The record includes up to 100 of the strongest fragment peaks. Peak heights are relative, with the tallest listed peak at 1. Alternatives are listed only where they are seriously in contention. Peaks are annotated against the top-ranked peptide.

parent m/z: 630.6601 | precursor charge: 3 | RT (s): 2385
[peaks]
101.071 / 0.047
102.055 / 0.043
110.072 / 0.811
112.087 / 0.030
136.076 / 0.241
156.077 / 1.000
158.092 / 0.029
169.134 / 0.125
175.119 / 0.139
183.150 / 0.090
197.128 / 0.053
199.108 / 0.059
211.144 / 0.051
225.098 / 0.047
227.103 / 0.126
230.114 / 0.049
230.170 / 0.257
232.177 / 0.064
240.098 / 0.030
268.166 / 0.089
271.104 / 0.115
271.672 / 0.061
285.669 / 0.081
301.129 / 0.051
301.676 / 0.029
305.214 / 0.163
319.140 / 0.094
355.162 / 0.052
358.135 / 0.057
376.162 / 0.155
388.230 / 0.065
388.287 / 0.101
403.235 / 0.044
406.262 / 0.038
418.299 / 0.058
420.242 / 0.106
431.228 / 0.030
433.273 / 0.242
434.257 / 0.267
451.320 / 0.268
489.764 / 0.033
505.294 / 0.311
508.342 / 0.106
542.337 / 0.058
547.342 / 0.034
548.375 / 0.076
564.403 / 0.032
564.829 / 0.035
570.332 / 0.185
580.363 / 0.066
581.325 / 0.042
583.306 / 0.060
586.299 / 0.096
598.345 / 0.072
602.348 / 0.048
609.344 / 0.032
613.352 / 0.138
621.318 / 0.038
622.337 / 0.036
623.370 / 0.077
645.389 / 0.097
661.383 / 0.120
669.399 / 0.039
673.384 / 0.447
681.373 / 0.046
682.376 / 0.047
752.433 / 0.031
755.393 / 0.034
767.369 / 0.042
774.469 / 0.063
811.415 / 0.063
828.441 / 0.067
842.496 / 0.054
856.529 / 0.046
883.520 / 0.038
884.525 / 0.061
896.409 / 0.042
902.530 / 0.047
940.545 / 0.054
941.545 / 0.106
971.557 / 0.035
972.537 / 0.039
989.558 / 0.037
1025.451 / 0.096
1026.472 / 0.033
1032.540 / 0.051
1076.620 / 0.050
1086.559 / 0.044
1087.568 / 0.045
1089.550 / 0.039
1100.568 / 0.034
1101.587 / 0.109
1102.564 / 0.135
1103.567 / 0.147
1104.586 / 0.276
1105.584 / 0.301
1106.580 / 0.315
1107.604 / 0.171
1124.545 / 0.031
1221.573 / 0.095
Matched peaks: 175.119 y1, 388.230 y3, 767.369 y6, 896.409 y7, 1025.451 y8, 1221.573 y10, 433.273 b1, 570.332 b2, 285.669 b2^2, 669.399 b3, 158.092 y1-NH3, 586.299 y5-H2O, 1106.580 b7-NH3, 542.337 a2, 101.071 imm. Q, 102.055 imm. E, 110.072 imm. H, 112.087 imm. R-NH3, 136.076 imm. Y, 305.214 tag ion
Likeliest peptide: [TMTpro]-QHVPVEEYTDNVR
Conf.: 99%
Could also be: nothing close
Modifications: a TMTpro tag on the N-terminus | Chemical formula: C76[13C]7H129N21[15N]2O27 | Backbone bonds with an ion: 8 of 12 | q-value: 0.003
Likely interfering peptide: [TMTpro]-EAPAPIGYH (2+, m/z 629.84): 156.077 y1, 319.140 y2, 376.162 y3, 505.294 b2, 602.348 b3, 673.384 b4, 883.520 b6, 940.545 b7

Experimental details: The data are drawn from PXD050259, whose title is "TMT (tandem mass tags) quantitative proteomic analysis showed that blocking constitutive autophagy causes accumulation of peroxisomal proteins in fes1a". The sample analysed here came from Arabidopsis thaliana. The sample: material: seedlings; medium: MS solid medium. The peptides result from digestion with trypsin. Fragmentation was carried out by HCD, with Q Exactive HF as the instrument.